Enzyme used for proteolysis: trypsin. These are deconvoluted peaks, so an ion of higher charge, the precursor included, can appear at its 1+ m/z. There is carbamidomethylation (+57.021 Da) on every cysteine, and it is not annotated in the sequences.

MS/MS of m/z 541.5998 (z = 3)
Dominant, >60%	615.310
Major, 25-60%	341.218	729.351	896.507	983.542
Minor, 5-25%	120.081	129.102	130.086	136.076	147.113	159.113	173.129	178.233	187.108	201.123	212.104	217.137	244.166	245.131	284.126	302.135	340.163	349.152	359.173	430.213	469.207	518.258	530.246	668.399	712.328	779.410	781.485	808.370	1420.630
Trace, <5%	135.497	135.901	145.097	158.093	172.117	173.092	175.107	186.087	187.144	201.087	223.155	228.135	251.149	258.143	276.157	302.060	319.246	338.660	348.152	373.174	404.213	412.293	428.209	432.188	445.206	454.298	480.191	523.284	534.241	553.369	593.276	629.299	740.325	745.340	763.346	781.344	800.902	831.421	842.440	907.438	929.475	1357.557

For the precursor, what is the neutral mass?
Take the m/z, subtract 1.00728, multiply what remains by 3, and you get 1621.778 Da.

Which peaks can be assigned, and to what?
615.31 = y5; 729.35 = y6; 217.14 = a2; 359.17 = b3; 136.08 = imm Y; 430.21 = b4; 129.10 = y1-H2O; 518.26 = y4; 349.15 = int(NAY); 147.11 = y1; 245.13 = b2; 712.33 = y6-NH3; 340.16 = int(PNQ); 469.21 = int(PNQE); 130.09 = y1-NH3; 842.44 = y7; 929.48 = y8; 593.28 = b5; 763.35 = b7-H2O; 781.34 = b7; 276.16 = y2; 258.14 = y2-H2O; 404.21 = y3

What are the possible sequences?
1. MINAYTSLNPNQEK, probability 99%

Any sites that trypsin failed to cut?
No site was missed.

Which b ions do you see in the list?
b2, b3, b4, b5 and b7.